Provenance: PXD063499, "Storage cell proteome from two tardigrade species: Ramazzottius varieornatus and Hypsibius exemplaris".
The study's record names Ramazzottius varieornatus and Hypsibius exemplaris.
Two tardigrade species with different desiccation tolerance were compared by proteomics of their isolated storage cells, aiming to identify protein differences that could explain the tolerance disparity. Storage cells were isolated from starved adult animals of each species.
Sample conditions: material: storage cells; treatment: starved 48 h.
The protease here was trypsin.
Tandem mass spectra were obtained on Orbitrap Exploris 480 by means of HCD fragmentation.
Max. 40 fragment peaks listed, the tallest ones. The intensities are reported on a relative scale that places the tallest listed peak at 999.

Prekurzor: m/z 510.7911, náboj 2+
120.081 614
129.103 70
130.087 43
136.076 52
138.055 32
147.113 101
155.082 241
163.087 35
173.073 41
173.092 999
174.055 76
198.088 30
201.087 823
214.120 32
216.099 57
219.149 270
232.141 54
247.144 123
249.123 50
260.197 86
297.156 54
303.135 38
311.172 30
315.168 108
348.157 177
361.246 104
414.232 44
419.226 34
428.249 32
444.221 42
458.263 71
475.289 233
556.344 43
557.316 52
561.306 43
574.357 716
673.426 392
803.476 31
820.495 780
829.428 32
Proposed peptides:
* AEFVVNTLK (99%)
Modifications: none
Chemical formula: C47H77N11O14
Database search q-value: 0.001
Observed mass: 1019.568 Da
Stretches of unproven order: A1-E2
Fragment matches:
- y1, 147.11
- y2, 260.20
- y3, 361.25
- y4, 475.29
- y5, 574.36
- y6, 673.43
- y7, 820.50
- b2, 201.09
- b3, 348.16
- y1-H2O, 129.10
- y1-NH3, 130.09
- y4-NH3, 458.26
- y5-H2O, 556.34
- y7-NH3, 803.48
- a2, 173.09
- NT-H2O internal, 198.09
- VN internal, 214.12
- NT internal, 216.10
- FV-CO internal, 219.15
- FV internal, 247.14
- VNT-H2O internal, 297.16
- VNT internal, 315.17
- VNTL internal, 428.25
- Imm-F, 120.08